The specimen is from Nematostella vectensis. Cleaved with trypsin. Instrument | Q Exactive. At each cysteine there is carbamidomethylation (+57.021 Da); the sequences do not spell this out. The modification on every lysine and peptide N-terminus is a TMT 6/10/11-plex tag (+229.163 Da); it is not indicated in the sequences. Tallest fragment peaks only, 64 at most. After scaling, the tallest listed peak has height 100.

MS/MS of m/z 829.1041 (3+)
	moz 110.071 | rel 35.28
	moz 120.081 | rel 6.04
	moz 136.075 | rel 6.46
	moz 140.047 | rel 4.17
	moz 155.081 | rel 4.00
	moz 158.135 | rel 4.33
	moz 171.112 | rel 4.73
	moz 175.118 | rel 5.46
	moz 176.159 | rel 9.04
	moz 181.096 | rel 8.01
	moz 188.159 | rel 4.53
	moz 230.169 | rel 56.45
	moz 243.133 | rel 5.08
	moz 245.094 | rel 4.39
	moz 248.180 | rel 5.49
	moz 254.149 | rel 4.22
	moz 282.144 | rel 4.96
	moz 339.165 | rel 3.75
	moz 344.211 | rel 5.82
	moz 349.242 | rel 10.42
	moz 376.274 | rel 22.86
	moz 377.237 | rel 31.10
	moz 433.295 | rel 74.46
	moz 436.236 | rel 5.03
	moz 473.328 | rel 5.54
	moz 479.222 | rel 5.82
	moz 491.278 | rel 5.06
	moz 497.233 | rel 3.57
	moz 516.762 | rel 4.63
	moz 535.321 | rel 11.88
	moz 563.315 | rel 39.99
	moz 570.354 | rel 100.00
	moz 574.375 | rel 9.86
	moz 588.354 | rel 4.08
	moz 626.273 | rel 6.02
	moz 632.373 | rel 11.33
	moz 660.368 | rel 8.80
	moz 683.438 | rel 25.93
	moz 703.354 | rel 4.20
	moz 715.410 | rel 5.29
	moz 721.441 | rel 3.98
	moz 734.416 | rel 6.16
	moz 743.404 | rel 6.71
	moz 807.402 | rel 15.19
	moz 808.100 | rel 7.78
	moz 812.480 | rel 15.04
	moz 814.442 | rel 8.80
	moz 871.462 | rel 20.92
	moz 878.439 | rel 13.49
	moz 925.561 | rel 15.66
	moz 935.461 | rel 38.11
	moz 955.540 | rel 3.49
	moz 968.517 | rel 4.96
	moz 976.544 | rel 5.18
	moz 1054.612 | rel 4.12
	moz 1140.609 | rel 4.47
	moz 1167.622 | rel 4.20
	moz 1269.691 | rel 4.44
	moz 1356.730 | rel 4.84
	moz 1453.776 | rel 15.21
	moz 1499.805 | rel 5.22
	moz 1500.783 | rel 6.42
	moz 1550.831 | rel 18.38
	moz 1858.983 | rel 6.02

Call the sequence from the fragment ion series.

Precursor: m/z 829.1041; charge: 3+; neutral mass: 2484.290 Da.

y series (read from the C-terminus; start 19.018, water plus a proton):
y1 376.274: +357.256 = K(+229.16)
y2 433.295: +57.021 = G
y3 570.354: +137.059 = H
y4 683.438: +113.084 = L/I
y5 812.480: +129.042 = E
y6 925.561: +113.081 = L/I
y7 1054.612: +129.051 = E
y ion 1269.691: +215.079 = a gap that could be N + T, or Q + S
y ion 1356.730: +87.039 = S
y ion 1453.776: +97.046 = P
y ion 1550.831: +97.055 = P
From the last y ion to the intact peptide (MH+): 934.47 = a gap that this step does not resolve

Reading the b ions from the N-terminus, with a proton (1.007) as the start:
b1 377.237: +376.230 = F with the terminal +229.16
b2 563.315: +186.078 = W
b3 660.368: +97.053 = P
b4 807.402: +147.034 = M(+15.99)
b5 878.439: +71.037 = A
b6 935.461: +57.022 = G

Putting the steps together: FWPM[Oxidation]AGPPS<215.079>ELELHGK. This is not a full sequence. L is written for L/I.

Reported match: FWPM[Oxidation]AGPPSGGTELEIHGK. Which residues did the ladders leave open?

- GGT: calculated 215.091, observed 215.079
The whole peptide comes to 2484.288 Da, against 2484.290 measured.

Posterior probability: 99%
Explained peaks: y1 (376.274), y2 (433.295), y3 (570.354), y4 (683.438), y5 (812.480), y6 (925.561), y7 (1054.612), y10 (1269.691), y11 (1356.730), y12 (1453.776), y13 (1550.831), b1 (377.237), b2 (563.315), b3 (660.368), b4 (807.402), b5 (878.439), b6 (935.461), y17-CH4SO (1858.983), b4-CH4SO (743.404), b5-CH4SO (814.442), b6-CH4SO (871.462), b7-CH4SO (968.517), a1 (349.242), a2 (535.321), a3 (632.373), int. GP (155.081), int. EL (243.133), int. PM[Oxidation] (245.094), int. PPS (282.144), int. GPPS (339.165), int. PPSGGT (497.233), imm(H) (110.071), imm(F) (120.081), intact tag (230.169)